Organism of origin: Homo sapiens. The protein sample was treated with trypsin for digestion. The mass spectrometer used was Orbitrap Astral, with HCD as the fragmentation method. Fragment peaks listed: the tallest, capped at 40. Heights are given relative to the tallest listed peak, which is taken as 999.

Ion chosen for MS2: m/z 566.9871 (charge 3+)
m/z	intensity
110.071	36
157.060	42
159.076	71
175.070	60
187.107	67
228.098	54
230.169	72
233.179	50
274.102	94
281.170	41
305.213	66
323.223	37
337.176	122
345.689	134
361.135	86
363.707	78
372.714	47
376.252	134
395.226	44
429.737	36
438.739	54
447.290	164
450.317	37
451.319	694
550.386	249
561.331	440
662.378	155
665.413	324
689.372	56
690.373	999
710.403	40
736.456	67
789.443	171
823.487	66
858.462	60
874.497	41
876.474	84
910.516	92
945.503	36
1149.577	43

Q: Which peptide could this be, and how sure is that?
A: {"[TMTpro]-AANEVSSADVK[TMTpro]": "secure"}

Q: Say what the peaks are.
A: {"internal SS-H2O": 157.060, "internal SA": 159.076, "internal SS": 175.070, "internal VS": 187.107, "internal SAD": 274.102, "whole tag": 305.213, "internal SSAD": 361.135, "b1": 376.252, "b2": 447.290, "y1": 451.319, "y2": 550.386, "b3": 561.331, "a4": 662.378, "y3": 665.413, "b4": 690.373, "y4": 736.456, "b5": 789.443, "y5": 823.487, "b6-H2O": 858.462, "b6": 876.474, "y6": 910.516, "b7-H2O": 945.503, "b9": 1149.577}

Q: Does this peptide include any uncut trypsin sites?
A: None present.

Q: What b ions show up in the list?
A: b1, b2, b3, b4, b5, b6 and b9.

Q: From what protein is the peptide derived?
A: Limbic system-associated membrane protein (LSAMP, Q13449), residues 199 to 209.

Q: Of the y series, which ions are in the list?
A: y1, y2, y3, y4, y5 and y6.